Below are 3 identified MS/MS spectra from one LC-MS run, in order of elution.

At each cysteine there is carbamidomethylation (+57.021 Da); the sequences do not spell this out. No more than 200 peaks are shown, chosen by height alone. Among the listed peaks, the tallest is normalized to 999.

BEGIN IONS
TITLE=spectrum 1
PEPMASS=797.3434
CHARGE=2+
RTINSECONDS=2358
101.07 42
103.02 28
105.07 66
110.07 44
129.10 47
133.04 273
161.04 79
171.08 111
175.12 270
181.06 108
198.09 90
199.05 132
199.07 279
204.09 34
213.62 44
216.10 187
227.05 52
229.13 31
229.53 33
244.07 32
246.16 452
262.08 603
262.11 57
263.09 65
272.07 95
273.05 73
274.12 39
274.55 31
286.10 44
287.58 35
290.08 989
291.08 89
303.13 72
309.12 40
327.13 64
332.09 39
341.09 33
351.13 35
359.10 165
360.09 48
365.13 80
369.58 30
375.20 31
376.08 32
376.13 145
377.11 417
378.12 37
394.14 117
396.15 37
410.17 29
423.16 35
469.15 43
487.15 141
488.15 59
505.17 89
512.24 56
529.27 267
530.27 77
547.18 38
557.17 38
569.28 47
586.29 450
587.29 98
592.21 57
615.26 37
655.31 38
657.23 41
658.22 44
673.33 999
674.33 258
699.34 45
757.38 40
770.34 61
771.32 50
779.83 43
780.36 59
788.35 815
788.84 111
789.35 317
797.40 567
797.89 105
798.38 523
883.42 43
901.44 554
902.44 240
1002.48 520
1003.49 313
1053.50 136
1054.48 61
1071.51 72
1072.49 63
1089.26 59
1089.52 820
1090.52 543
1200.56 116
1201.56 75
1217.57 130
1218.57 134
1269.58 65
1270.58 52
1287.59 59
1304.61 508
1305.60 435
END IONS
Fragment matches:
mz,ion
175.12,y1+
246.16,y2+
375.20,y3+
529.27,y5+
586.29,y6+
673.33,y7+
788.35,y8+
901.44,y9+
1002.48,y10+
1089.52,y11+
1217.57,y12+
1304.61,y13+
290.08,b2+
377.11,b3+
505.17,b4+
592.21,b5+
229.13,y2-NH3+
655.31,y7-H2O+
770.34,y8-H2O+
771.32,y8-NH3+
883.42,y9-H2O+
1071.51,y11-H2O+
1072.49,y11-NH3+
1287.59,y13-NH3+
272.07,b2-H2O+
359.10,b3-H2O+
133.04,a1+
262.08,a2+
198.09,int. SQ-H2O
216.10,int. SQ
303.13,int. SQS
101.07,imm. Q
263.09,a2+ isotope
291.08,b2+ isotope
530.27,y5+ isotope
587.29,y6+ isotope
674.33,y7+ isotope
789.35,y8+ isotope
902.44,y9+ isotope
1003.49,y10+ isotope
1090.52,y11+ isotope
1218.57,y12+ isotope
1305.60,y13+ isotope
Possible peptides:
* CESQSTLDSGPGEAR: almost certain
Modified residues: only the fixed ones; Matched intensity: 71%; Bonds covered: 12 of 14; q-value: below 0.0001; Observed mass: 1592.672 Da

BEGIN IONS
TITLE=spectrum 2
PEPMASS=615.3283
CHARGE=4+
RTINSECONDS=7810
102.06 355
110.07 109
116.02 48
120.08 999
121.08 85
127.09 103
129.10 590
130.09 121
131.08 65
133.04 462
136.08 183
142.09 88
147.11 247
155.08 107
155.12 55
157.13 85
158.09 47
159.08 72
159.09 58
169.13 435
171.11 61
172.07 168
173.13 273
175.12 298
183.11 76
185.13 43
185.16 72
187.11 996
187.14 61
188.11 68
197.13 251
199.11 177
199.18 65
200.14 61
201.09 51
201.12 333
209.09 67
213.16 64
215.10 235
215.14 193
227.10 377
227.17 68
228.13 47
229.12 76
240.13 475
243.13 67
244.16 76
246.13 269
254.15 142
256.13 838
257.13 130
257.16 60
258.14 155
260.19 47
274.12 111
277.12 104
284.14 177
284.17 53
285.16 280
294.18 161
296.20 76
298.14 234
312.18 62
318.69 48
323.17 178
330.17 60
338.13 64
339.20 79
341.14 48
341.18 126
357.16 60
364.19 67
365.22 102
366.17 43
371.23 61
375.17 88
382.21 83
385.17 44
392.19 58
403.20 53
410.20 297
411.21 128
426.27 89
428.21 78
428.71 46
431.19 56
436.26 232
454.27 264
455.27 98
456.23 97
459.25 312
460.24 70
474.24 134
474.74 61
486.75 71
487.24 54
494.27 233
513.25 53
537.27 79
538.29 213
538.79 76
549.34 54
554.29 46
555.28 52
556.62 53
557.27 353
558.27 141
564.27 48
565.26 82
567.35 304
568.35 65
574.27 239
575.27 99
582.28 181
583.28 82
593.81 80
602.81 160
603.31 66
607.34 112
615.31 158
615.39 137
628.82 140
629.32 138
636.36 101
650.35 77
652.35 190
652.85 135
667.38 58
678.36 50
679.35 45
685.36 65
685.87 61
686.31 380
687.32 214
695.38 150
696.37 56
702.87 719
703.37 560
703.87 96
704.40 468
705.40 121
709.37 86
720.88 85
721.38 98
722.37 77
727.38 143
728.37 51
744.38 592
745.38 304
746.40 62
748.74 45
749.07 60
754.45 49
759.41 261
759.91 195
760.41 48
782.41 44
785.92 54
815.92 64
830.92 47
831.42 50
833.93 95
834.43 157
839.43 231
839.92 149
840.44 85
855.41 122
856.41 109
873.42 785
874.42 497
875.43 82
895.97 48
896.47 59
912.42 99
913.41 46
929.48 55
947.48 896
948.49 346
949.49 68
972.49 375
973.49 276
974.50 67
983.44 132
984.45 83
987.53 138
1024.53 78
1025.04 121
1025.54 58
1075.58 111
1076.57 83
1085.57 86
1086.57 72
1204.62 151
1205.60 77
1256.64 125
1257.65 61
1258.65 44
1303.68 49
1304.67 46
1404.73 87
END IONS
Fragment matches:
mz,ion
147.11,y1+
294.18,y2+
365.22,y3+
183.11,y3++
494.27,y4+
607.34,y5+
722.37,y6+
947.48,y8+
474.24,y8++
1075.58,y9+
538.29,y9++
1204.62,y10+
602.81,y10++
652.35,y11++
1404.73,y12+
702.87,y12++
759.41,y13++
839.43,y14++
895.97,y15++
1024.53,y18++
748.74,y20+++
215.10,b2+
555.28,b6+
129.10,y1-H2O+
130.09,y1-NH3+
929.48,y8-H2O+
593.81,y10-H2O++
537.27,b6-H2O+
650.35,b7-H2O+
187.11,a2+
240.13,int. GSI-H2O
254.15,int. PVG
258.14,int. GSI
296.20,int. VPV
330.17,int. TVE
341.18,int. PVGS
357.16,int. CIT-H2O
371.23,int. GSII
375.17,int. CIT
567.35,int. PVGSII
102.06,imm. E
120.08,imm. F
133.04,imm. C(cam)
121.08,imm. F isotope
188.11,a2+ isotope
474.74,y8++ isotope
538.79,y9++ isotope
652.85,y11++ isotope
703.37,y12++ isotope
703.87,y12++ 2nd isotope
749.07,y20+++ isotope
759.91,y13++ isotope
760.41,y13++ 2nd isotope
896.47,y15++ isotope
948.49,y8+ isotope
949.49,y8+ 2nd isotope
1025.04,y18++ isotope
1025.54,y18++ 2nd isotope
1076.57,y9+ isotope
Possible peptides:
* DVPVGSIICITVEKPQDIEAFK: almost certain
Modified residues: only the fixed ones; Matched intensity: 39%; Bonds covered: 17 of 21; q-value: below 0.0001; Observed mass: 2457.284 Da

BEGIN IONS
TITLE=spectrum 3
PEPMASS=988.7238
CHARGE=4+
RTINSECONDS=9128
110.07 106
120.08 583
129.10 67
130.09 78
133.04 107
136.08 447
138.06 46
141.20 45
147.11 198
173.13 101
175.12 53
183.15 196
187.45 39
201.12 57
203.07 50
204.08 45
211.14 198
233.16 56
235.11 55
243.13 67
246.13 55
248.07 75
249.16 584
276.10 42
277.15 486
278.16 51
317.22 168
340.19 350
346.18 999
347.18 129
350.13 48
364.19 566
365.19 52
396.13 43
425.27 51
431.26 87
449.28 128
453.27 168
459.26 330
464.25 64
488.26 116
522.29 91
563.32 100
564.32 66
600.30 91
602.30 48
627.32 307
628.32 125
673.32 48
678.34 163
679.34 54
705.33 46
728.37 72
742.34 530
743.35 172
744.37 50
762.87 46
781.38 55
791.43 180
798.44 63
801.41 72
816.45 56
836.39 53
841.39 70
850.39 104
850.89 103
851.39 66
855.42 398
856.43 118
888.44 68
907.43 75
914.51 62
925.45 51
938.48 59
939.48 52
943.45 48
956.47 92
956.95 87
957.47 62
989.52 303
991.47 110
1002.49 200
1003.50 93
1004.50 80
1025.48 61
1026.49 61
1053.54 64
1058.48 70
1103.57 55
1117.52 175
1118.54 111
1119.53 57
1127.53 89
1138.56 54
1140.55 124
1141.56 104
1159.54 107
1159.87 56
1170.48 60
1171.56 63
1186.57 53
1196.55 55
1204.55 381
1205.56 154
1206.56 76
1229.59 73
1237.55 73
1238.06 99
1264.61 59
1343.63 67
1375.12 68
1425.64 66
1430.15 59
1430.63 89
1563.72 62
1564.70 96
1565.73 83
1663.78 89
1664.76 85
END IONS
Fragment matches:
mz,ion
147.11,y1+
317.22,y3+
464.25,y4+
627.32,y5+
742.34,y6+
855.42,y7+
1002.49,y8+
1117.52,y9+
1204.55,y10+
1564.70,y13+
277.15,b2+
364.19,b3+
816.45,b7+
1663.78,b15+
129.10,y1-H2O+
130.09,y1-NH3+
563.32,y5-CH4SO+
678.34,y6-CH4SO+
791.43,y7-CH4SO+
1140.55,y10-CH4SO+
1430.15,y25-NH3++
346.18,b3-H2O+
459.26,b4-H2O+
798.44,b7-H2O+
1229.59,b22-NH3++
249.16,a2+
173.13,int. SI-CO
183.15,int. IP-CO
201.12,int. SI
203.07,int. SD
211.14,int. IP
243.13,int. LE
248.07,int. SC
276.10,int. M[+15.9949]Q
340.19,int. PLE
350.13,int. SDF
453.27,int. IPLE
600.30,int. PLEIM[+15.9949]
728.37,int. PLEIM[+15.9949]Q
110.07,imm. H
120.08,imm. F
133.04,imm. C(cam)
136.08,imm. Y
278.16,b2+ isotope
347.18,b3-H2O+ isotope
365.19,b3+ isotope
564.32,y5-CH4SO+ isotope
628.32,y5+ isotope
743.35,y6+ isotope
856.43,y7+ isotope
1003.50,y8+ isotope
1004.50,y8+ 2nd isotope
1141.56,y10-CH4SO+ isotope
1205.56,y10+ isotope
1206.56,y10+ 2nd isotope
Possible peptides:
* IYSIPLEIM[+15.9949]QGTGDELFDHIVSCISDFLDYM[+15.9949]GIK: highly likely
Modified residues: oxidation on M9 and oxidation on M31; Matched intensity: 70%; Bonds covered: 14 of 33; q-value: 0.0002; Observed mass: 3950.866 Da

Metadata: The sample is from Mus musculus. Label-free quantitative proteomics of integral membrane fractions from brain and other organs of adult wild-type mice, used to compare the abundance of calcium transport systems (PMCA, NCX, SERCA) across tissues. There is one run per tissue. Conditions of this sample: genotype: wild type; material: forebrain; extract: integral membrane fraction (carbonate-extracted); time: adult. The peptides come from proteins digested with trypsin.